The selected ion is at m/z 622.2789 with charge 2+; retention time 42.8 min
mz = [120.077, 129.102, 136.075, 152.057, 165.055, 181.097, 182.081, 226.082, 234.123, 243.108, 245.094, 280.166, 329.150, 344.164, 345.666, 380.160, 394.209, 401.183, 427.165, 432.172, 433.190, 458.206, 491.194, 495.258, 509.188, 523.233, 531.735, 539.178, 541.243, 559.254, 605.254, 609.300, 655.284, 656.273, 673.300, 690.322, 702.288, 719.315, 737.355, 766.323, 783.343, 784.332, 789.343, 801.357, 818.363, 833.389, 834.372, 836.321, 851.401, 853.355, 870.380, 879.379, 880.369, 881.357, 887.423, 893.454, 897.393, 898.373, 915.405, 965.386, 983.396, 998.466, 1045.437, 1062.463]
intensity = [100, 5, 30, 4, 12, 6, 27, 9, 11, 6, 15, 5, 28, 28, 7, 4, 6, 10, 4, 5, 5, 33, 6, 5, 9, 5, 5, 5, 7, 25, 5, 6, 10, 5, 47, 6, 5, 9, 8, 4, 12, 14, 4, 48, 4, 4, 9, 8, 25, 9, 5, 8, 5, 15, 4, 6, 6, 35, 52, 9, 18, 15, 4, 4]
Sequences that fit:
  M[Oxidation]PVNTNQNFY - 80%
  PM[Oxidation]VNTNQNFY - 20%
The peaks leave doubt about the order of one residue pair.
Identified fragments under the best match:
ion	m/z
b8	915.41
b7	801.36
b6	673.30
b8-NH3	898.37
b4	458.21
immonium Y	136.08
b3	344.16
y2	329.15
y1	182.08
b5	559.25
b8-CH4SO	851.40
b9-CH4SO	998.47
b2	245.09
b7-NH3	784.33
b7-H2O	783.34
b6-H2O	655.28
b7-CH4SO	737.36
b5-H2O	541.24
b6-CH4SO	609.30
b2-CH4SO	181.10
b4-CH4SO	394.21
int(NQ)	243.11
b8-H2O	897.39
b3-CH4SO	280.17
b5-CH4SO	495.26
b6-NH3	656.27
b9	1062.46
b9-NH3	1045.44

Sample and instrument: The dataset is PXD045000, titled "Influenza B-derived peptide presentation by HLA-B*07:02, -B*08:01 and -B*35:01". Species sampled: Homo sapiens. Sample details: strain: C1R.B*35:01; material: B-lymphoblastoid cells; genotype: transfected with HLA-B*35:01; treatment: uninfected; extract: HLA class I peptides immunopurified with W6/32 antibody; fraction: pool 5. Digestion enzyme: none used. The instrument in this experiment was Q Exactive.